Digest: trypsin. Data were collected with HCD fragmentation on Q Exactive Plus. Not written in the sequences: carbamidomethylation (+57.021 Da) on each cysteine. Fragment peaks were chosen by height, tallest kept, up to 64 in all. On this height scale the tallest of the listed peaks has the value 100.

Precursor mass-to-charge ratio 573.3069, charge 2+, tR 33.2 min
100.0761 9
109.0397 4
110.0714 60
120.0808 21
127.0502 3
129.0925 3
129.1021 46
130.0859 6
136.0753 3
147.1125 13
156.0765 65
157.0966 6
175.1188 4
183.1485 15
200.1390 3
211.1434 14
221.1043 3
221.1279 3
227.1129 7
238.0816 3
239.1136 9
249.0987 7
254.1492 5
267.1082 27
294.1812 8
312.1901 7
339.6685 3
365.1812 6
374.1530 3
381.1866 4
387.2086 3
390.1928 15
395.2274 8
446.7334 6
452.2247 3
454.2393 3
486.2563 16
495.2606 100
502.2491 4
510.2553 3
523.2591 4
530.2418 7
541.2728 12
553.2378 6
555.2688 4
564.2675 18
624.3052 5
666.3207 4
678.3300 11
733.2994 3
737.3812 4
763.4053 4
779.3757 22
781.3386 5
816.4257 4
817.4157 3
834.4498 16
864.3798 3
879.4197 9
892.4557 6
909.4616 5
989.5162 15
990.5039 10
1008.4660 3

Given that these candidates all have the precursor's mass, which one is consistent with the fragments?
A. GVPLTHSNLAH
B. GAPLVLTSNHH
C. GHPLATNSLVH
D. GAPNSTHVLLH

(A)
Match counts for b and y ions: 14 for A, 1 for B, 1 for C and 1 for D.

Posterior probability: 99%
Fragment matches: 110.0714 H immonium; 129.1021 a2; 156.0765 y1; 157.0966 b2; 183.1485 internal-PL-CO; 211.1434 internal-PL; 221.1043 internal-TH-H2O; 227.1129 y2; 239.1136 internal-TH; 254.1492 b3; 294.1812 internal-PLT-H2O; 312.1901 internal-PLT; 339.6685 y6++; 381.1866 y7-H2O++; 390.1928 y7++; 446.7334 y8++; 452.2247 internal-HSNL; 454.2393 y4; 486.2563 y9-H2O++; 495.2606 y9++; 523.2591 y5-H2O; 541.2728 y5; 678.3300 y6; 779.3757 y7; 892.4557 y8; 989.5162 y9